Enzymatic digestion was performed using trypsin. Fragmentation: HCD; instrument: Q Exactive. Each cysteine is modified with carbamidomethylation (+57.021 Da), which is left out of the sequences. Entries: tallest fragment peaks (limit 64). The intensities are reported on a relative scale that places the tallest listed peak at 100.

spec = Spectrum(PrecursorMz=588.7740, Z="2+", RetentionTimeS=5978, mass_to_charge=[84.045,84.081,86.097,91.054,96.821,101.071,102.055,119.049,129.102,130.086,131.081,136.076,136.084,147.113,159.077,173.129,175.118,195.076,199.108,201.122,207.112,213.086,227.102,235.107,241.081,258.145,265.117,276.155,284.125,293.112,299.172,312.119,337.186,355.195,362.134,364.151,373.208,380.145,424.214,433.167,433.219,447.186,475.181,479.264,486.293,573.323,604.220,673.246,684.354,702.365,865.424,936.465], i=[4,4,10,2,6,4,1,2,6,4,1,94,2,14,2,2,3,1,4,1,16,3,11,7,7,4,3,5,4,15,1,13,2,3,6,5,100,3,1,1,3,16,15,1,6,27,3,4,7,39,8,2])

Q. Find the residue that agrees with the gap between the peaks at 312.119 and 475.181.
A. That is a gap of 163.062, so it matches tyrosine (Y) (residue mass 163.063).

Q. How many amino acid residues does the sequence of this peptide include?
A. Number of residues: 10.

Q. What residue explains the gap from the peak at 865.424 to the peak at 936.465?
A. The gap amounts to 71.041; the matching residue is alanine (A) at residue mass 71.037.

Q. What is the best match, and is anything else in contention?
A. (pyro)-QEAYESIPEK, probability 99%

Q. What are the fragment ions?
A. y3 = 373.208, immonium Y = 136.076, y6 = 702.365, y5 = 573.323, a4 = 447.186, int AY-28 = 207.112, int YE = 293.112, b4 = 475.181, y1 = 147.113, b3 = 312.119, int PE = 227.102, immonium L/I = 86.097, y7 = 865.424, b2 = 241.081, int AY = 235.107, y6-18 = 684.354, y4 = 486.293, y1-18 = 129.102, int YES-18 = 362.134, int EAY = 364.151, y2 = 276.155, b6-18 = 673.246, y1-17 = 130.086, y2-18 = 258.145, immonium K-17 = 84.081, int PE-28 = 199.108, immonium Q = 101.071, a3 = 284.125, a1 = 84.045, int YE-28 = 265.117, int YES = 380.145, b5 = 604.220, y7^2+ = 433.219, y3-18 = 355.195, a2 = 213.086, y8 = 936.465, int SI-28 = 173.129, immonium E = 102.055, int SI = 201.122, y7-18^2+ = 424.214